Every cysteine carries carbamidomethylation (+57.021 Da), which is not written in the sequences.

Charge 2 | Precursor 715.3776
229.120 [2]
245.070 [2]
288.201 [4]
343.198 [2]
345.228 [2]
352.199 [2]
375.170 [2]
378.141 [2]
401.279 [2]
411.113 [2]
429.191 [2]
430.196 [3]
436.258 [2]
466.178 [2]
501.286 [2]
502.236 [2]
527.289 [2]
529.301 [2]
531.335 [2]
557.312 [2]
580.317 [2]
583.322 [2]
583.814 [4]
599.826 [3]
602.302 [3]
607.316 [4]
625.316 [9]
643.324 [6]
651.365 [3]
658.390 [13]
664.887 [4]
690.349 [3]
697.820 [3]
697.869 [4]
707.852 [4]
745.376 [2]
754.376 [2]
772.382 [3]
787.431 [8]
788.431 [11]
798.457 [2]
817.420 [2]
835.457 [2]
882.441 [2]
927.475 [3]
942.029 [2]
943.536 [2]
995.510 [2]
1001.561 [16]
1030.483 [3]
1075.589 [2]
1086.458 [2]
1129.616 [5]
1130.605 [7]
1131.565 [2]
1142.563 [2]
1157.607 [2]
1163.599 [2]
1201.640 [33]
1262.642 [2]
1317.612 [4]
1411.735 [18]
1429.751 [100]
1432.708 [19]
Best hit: EVAEK[hydroxyisobutyryl]EQELLR (probable, 90%)
PTMs: hydroxyisobutyrylation on K5
Neutral mass: 1428.741 Da
Order taken from the database: E1-V2, Q7-L9, L10-R11
Peak assignments:
| m/z | ion |
|---|---|
| 229.12 | b2 |
| 288.20 | y2 |
| 429.19 | b4 |
| 501.29 | y7++ |
| 625.32 | b5-H2O |
| 643.32 | b5 |
| 658.39 | y5 |
| 754.38 | b6-H2O |
| 772.38 | b6 |
| 787.43 | y6 |
| 1001.56 | y7 |
| 1130.61 | y8 |
| 1142.56 | b9 |
| 1201.64 | y9 |
| 1429.75 | precursor |

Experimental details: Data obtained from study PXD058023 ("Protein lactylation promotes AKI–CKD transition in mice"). Sample origin: Mus musculus. Experimental condition: material: kidney. Digestion was done with trypsin. Acquisition instrument: timsTOF Pro. Charge deconvolution was applied to those fragments whose charge was readable.